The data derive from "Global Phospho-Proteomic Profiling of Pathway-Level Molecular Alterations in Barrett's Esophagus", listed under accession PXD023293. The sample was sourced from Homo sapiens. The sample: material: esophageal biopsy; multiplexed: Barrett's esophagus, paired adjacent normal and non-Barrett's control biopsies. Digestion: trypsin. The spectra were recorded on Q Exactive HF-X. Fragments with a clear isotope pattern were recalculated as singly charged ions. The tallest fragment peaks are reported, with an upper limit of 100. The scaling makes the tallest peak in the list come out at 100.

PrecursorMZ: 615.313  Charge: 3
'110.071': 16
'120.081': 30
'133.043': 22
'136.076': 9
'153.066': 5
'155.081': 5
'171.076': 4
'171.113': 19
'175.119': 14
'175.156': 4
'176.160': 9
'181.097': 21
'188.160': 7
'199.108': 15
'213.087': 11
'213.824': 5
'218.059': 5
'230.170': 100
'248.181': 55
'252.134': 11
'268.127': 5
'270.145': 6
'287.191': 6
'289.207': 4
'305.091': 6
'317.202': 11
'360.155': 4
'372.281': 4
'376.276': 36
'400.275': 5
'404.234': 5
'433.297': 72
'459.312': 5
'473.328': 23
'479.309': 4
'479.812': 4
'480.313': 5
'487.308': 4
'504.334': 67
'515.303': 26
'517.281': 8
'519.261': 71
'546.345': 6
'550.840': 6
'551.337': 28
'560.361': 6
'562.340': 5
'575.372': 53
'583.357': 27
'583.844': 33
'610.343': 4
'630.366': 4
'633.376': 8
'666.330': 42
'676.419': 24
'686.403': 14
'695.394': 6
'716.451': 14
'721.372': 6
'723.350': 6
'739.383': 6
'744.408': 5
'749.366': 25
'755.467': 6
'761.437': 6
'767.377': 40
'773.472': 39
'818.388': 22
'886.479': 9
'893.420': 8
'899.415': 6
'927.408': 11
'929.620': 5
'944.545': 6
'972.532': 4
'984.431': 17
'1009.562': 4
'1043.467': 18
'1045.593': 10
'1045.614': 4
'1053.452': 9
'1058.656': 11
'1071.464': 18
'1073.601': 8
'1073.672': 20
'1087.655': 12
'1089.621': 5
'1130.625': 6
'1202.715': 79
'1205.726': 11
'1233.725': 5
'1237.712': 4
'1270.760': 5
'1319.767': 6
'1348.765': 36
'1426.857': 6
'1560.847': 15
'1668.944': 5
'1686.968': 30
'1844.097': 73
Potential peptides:
1. (tmt)-SSDFTC(cam)GSPTAAGK(tmt) - 0.99
Mods: a TMT 6/10/11-plex tag on the N-terminus, carbamidomethylation on C6 and a TMT 6/10/11-plex tag on K14
Formula: C72[13C]8H128N18[15N]2O27S
Cleavages seen: 13 of 13
Organism: Homo sapiens
Neutral mass: 1842.917 Da
Termini: one end was not made by the enzyme
Ion assignments:
mz,ion
120.081,Imm-F
133.043,Imm-C(cam)
230.170,intact tag
252.134,PTA-H2O internal
270.145,PTA internal
289.207,a1
305.091,C(cam)GS internal
317.202,b1
376.276,y1
404.234,b2
433.297,y2
487.308,y3-NH3
504.334,y3
519.261,b3
575.372,y4
666.330,b4
676.419,y5
739.383,a5
749.366,b5-H2O
755.467,y6-H2O
767.377,b5
773.472,y6
899.415,a6
927.408,b6
984.431,b7
1043.467,a8
1053.452,b8-H2O
1071.464,b8